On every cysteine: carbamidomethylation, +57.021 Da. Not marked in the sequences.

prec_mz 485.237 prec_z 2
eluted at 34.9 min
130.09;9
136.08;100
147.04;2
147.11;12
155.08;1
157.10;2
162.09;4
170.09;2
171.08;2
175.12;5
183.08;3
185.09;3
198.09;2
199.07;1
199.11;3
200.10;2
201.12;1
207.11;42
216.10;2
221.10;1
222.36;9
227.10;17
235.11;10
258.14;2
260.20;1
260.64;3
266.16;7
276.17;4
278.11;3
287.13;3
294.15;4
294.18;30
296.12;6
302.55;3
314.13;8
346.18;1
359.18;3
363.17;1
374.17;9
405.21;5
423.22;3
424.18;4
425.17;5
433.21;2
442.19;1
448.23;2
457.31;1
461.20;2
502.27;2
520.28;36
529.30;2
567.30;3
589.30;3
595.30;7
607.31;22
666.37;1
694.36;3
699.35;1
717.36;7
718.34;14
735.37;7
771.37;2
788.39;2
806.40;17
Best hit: YAQSPEFK, near certain
Mods: none
Share of listed intensity explained: 82%
Bonds covered: 7 of 7
Taxon: Cajanus cajan
Labelled peaks: [(136.08, "immonium Y"), (207.11, "a2"), (520.28, "y4"), (294.18, "y2"), (607.31, "y5"), (227.10, "int PE"), (806.40, "y7"), (718.34, "y6-NH3"), (147.11, "y1"), (235.11, "b2"), (130.09, "y1-NH3"), (374.17, "int PEF"), (314.13, "int SPE"), (735.37, "y6"), (717.36, "y6-H2O"), (296.12, "int SPE-H2O"), (405.21, "y3-H2O"), (276.17, "y2-H2O"), (199.11, "int PE-CO"), (359.18, "y6-H2O 2+"), (185.09, "int SP"), (589.30, "y5-H2O"), (260.64, "y4 2+"), (423.22, "y3"), (287.13, "int AQS"), (198.09, "int QS-H2O"), (461.20, "int SPEF"), (200.10, "int AQ"), (502.27, "y4-H2O"), (216.10, "int QS"), (157.10, "int SP-CO"), (788.39, "y7-H2O"), (442.19, "int QSPE"), (363.17, "b3")]

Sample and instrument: The origin of the sample is Cajanus cajan. Recorded for this sample: material: leaf. Digestion was done with trypsin. The mass spectrometer was Q Exactive HF.